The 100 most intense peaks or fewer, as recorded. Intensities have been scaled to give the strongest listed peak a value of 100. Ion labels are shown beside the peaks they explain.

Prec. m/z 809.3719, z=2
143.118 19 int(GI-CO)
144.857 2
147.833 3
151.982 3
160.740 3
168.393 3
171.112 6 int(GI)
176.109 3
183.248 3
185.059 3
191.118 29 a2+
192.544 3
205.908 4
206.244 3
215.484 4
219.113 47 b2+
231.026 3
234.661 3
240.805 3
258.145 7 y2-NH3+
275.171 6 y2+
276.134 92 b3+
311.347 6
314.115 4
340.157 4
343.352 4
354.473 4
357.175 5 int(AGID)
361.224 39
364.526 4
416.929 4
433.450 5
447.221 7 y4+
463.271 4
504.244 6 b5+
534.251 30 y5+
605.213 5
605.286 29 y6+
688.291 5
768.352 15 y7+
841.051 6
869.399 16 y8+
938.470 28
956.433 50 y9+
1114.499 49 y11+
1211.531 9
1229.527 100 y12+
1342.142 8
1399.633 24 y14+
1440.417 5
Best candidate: FAGIDGTSTYASGDQK (99%)
PTMs: none
Molecular formula: C69H104N18O27
Precursor error: -1.6 ppm
Share of listed intensity explained: 74%
Backbone bonds with an ion: 11 of 15
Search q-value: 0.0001
From protein: Transforming growth factor beta-2 proprotein (Tgfb2, P27090)
Residues whose order the peaks leave open: F1-A2, G6-T7, G13-D14, Q15-K16

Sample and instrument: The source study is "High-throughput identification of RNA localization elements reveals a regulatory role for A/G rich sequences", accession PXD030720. The sample material stems from Mus musculus. Recorded for this sample: material: RNA pull-down eluate from differentiated neuronal cell lysate; extract: desthiobiotinylated RNA affinity purification. Proteins were subjected to digestion with trypsin. The data come from Q Exactive HF. The peak lists were processed by MaxQuant, which moves fragments of known charge to their 1+ m/z.